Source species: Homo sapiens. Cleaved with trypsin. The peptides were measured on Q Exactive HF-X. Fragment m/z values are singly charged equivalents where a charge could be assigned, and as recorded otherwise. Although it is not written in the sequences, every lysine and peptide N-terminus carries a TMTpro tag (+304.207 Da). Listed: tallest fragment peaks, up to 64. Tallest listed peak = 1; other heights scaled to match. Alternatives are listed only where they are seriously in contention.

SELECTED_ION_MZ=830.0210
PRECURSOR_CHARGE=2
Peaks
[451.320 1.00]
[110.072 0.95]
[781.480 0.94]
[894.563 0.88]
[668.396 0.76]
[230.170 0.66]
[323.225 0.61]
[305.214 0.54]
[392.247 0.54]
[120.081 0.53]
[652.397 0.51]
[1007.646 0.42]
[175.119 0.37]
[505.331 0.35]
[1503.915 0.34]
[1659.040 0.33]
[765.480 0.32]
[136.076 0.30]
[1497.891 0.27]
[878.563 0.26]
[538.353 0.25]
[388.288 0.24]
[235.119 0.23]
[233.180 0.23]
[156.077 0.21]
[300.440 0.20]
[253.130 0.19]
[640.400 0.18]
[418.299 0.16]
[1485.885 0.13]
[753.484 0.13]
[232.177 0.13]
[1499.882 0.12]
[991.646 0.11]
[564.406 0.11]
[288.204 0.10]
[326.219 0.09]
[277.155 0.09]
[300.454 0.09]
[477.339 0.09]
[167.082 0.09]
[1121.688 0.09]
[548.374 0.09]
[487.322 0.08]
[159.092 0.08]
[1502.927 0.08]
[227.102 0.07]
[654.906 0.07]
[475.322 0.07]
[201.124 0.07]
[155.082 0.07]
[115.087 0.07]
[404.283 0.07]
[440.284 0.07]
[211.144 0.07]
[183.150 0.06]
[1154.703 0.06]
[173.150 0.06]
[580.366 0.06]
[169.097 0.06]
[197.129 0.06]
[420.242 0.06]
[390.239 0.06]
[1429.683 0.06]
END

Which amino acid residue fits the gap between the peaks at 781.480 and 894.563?
A residue mass of 113.084, that of leucine or isoleucine (L/I), matches the observed gap of 113.083.

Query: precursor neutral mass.
Result 1658.027 Da; calc: (m/z − 1.00728) × 2.

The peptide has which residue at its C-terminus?
It is lysine (K).

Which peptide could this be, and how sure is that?
* SLYLLINSK: confident

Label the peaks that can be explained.
imm Y	136.076
int(LY)	277.155
whole tag	305.214
int(LYL)	390.239
b1	392.247
y1	451.320
a2	477.339
b2-H2O	487.322
b2	505.331
y2	538.353
a3	640.400
y3	652.397
b3	668.396
a4	753.484
y4	765.480
b4	781.480
y5	878.563
b5	894.563
y6	991.646
b6	1007.646
b7	1121.688
y7	1154.703
parent	1659.040